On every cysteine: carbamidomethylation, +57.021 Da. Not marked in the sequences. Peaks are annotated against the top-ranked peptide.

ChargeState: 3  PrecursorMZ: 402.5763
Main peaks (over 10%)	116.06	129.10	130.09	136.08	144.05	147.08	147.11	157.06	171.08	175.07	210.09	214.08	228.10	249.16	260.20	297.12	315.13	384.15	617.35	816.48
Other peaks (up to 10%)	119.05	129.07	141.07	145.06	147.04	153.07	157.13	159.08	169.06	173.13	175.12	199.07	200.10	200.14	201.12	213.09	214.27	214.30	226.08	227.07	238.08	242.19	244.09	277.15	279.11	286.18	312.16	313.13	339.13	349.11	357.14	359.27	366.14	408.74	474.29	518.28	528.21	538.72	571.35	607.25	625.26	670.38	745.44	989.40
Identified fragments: 129.10 = y1-H2O, 130.09 = y1-NH3, 136.08 = imm. Y, 147.11 = y1, 242.19 = y2-H2O, 249.16 = a2, 260.20 = y2, 277.15 = b2, 408.74 = y7^2+, 518.28 = y4, 617.35 = y5, 745.44 = y6, 816.48 = y7
Match: IYIAKVEELK
Probability correct: 0.99
Close rivals: none found
Calculated mass: 1204.7067 Da
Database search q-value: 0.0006
Measured neutral mass: 1204.707 Da
Stretches of unproven order: I1-Y2

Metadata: The origin of the sample is Mus musculus. Sample details: material: testis; genotype: wild type; time: adult; extract: immunoprecipitate. Digestion: trypsin. The mass spectrometer used for acquisition was Q Exactive. Fragment m/z values are singly charged equivalents where a charge could be assigned, and as recorded otherwise.